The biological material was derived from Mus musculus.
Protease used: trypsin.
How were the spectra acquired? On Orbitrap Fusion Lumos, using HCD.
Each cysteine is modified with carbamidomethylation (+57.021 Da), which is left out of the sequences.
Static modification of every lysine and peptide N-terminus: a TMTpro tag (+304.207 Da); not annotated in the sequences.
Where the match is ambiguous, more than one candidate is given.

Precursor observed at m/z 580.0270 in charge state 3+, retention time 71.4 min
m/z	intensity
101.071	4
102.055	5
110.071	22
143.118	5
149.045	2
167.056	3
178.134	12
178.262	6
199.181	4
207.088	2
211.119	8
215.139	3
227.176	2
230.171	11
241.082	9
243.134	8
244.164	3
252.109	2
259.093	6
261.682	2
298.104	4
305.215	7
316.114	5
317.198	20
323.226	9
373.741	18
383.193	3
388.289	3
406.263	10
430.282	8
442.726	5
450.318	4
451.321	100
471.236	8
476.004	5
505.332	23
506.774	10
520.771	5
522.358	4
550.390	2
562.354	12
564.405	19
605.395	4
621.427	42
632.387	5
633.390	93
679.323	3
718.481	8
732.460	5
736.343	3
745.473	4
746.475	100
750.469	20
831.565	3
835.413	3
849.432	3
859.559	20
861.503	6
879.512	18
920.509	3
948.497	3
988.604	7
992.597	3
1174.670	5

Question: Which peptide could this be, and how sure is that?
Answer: TVQLIEEGIK
Reliability: very strong

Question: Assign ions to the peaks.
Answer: 101.071 immonium Q; 102.055 immonium E; 199.181 internal-LI-CO; 215.139 internal-IE-CO; 227.176 internal-LI; 241.082 internal-EE-H2O; 243.134 internal-IE; 259.093 internal-EE; 298.104 internal-EEG-H2O; 305.215 intact tag; 316.114 internal-EEG; 406.263 b1; 451.321 y1; 505.332 b2; 564.405 y2; 605.395 a3; 621.427 y3; 633.390 b3; 718.481 a4; 732.460 y4-H2O; 746.475 b4; 750.469 y4; 831.565 a5; 859.559 b5; 861.503 y5-H2O; 879.512 y5; 988.604 b6; 992.597 y6; 1174.670 b8

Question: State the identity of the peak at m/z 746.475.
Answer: The ion b4 gives the peak at m/z 746.475; it corresponds to the first 4 residues (TVQL), charge 1+.